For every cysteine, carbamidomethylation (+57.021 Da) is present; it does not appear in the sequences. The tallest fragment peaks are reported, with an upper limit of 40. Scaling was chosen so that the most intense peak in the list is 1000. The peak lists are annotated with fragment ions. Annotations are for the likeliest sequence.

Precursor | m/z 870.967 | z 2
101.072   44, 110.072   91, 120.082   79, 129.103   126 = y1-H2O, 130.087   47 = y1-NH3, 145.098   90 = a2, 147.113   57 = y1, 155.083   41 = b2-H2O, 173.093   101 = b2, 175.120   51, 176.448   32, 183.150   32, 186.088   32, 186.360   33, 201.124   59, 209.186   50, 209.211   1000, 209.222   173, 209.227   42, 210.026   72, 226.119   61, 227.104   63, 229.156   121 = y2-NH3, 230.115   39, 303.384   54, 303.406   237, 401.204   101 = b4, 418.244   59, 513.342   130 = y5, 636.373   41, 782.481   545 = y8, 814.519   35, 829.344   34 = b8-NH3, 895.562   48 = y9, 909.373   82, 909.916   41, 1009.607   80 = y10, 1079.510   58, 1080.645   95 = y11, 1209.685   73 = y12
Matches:
#1 TALDMEANIPATPLGVK - 99%
Modifications: none
Formula: C76H129N19O25S
Cleavages seen: 9 of 16
From protein: Bifunctional methylenetetrahydrofolate dehydrogenase/cyclohydrolase, mitochondrial (Nmdmc, Q04448)
Residues: 136-152
Protein's organism: Drosophila melanogaster
Precursor neutral mass: 1739.919 Da

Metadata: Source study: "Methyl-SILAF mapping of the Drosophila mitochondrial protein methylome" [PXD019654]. Species of origin: Drosophila melanogaster. The study maps mitochondrial protein methylation in Drosophila larvae using stable isotope labelling of amino acids in flies (methyl-SILAF) on holidic food. These runs appear to test whether folate species contribute methyl groups to proteins: larvae were fed heavy-labelled serine and total lysates were compared with a background run. Protease for the digest: trypsin. For these spectra the fragmentation method was HCD.